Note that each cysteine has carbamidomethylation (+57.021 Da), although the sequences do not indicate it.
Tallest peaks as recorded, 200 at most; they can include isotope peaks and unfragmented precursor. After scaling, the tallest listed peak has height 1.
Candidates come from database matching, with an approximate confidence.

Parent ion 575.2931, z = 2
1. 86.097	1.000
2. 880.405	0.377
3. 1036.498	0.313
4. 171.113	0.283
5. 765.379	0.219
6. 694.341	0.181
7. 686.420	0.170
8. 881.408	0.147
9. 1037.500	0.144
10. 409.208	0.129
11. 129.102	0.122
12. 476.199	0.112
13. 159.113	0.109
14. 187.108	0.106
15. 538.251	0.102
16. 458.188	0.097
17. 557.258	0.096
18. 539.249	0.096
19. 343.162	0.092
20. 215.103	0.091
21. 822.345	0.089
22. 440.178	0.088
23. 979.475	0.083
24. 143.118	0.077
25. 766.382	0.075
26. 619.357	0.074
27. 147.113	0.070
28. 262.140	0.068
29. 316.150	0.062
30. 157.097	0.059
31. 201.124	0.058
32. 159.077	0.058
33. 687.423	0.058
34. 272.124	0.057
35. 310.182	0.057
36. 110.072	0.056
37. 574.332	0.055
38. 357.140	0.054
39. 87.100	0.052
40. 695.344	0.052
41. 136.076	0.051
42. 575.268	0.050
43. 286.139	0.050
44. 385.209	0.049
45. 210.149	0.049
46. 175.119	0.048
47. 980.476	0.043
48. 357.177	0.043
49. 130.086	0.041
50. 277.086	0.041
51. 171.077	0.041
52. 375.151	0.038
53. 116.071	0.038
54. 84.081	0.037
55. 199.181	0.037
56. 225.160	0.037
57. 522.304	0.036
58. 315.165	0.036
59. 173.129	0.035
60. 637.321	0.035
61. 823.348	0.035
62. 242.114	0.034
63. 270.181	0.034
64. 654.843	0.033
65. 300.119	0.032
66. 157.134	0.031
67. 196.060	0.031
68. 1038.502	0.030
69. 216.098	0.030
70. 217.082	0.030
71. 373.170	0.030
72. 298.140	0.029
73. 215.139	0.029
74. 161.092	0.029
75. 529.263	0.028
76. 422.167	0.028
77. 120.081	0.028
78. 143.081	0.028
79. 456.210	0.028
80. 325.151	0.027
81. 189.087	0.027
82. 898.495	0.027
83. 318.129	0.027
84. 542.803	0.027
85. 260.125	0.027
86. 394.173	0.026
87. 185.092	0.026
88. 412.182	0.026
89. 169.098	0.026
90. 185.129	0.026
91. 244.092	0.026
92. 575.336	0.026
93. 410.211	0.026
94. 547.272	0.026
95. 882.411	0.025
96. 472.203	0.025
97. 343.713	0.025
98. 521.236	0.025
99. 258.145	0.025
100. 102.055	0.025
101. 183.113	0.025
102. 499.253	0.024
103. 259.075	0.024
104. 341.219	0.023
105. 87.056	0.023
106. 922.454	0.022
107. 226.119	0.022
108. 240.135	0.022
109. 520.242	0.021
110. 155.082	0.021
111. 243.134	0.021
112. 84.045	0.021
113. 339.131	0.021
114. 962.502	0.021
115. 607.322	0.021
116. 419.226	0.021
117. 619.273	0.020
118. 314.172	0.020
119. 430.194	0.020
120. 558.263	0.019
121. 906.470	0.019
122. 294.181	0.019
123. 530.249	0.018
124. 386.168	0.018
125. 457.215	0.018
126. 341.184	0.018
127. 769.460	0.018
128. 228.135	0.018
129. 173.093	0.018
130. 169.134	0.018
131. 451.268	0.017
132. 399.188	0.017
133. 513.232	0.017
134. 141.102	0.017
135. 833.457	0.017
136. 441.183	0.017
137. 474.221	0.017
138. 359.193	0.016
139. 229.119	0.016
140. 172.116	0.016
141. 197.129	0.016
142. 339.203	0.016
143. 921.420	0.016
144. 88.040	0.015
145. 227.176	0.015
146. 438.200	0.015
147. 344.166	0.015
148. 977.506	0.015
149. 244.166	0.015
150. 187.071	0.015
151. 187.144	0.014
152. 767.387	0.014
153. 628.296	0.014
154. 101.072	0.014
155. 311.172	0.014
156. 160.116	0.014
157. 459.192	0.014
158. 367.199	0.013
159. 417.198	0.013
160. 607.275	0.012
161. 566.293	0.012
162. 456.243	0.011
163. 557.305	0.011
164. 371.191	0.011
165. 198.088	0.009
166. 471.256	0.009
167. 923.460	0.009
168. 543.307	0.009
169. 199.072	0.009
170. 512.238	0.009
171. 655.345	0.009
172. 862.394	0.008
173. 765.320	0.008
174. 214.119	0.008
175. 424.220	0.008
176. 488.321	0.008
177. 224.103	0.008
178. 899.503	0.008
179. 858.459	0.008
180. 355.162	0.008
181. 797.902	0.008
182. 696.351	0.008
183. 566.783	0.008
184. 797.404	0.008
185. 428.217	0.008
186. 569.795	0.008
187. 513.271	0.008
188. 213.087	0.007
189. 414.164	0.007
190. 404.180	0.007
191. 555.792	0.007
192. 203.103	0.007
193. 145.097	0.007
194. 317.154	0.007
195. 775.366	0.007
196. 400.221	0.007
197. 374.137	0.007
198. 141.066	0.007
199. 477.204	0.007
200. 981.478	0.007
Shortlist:
- IGVDAGVEFDK (0.99)
Calculated mass: 1148.5714 Da; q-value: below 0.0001; Neutral mass: 1148.572 Da
Peak labels: immonium E-18 at 84.05, immonium K-17 at 84.08, immonium L/I at 86.10, immonium L/I+i at 87.10, immonium D at 88.04, immonium E at 102.06, immonium F at 120.08, y1-18 at 129.10, y1-17 at 130.09, a2 at 143.12, y1 at 147.11, GV internal at 157.10, DA-28 internal at 159.08, b2 at 171.11, b2+i at 172.12, DA internal at 187.07, VD-28 internal at 187.11, VE-28 internal at 201.12, VD internal at 215.10, AGV internal at 228.14, VE internal at 229.12, DAG internal at 244.09, y2 at 262.14, b3 at 270.18, GVD internal at 272.12, VDA internal at 286.14, GVDA internal at 343.16, GVDA internal+i at 344.17, AGVE internal at 357.18, b4-18 at 367.20, b4 at 385.21, y3 at 409.21, y3+i at 410.21, b5 at 456.24, b6 at 513.27, y4-18 at 520.24, y4 at 538.25, prec-18(2+) at 566.29, prec-17(2+) at 566.78, y5 at 637.32, y6 at 694.34, y6+i at 695.34, y6+2i at 696.35, y7 at 765.38, y7+i at 766.38, y7+2i at 767.39, y8-18 at 862.39, y8 at 880.41, y8+i at 881.41, y8+2i at 882.41, y9 at 979.48, y9+i at 980.48, y9+2i at 981.48, y10 at 1036.50, y10+i at 1037.50, y10+2i at 1038.50

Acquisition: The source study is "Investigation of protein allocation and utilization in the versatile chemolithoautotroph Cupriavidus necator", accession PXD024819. The sample was obtained from Cupriavidus necator H16. Recorded for this sample: strain: H16 (DSM 428); genome: GCA_000009285.2; material: whole cells; setting: chemostat steady state; medium: minimal medium, ammonium limitation (fructose carbon source); dilution rate: 0.25 per hour. The digestion used trypsin. For these measurements the instrument was Q Exactive HF and fragmentation was done by HCD.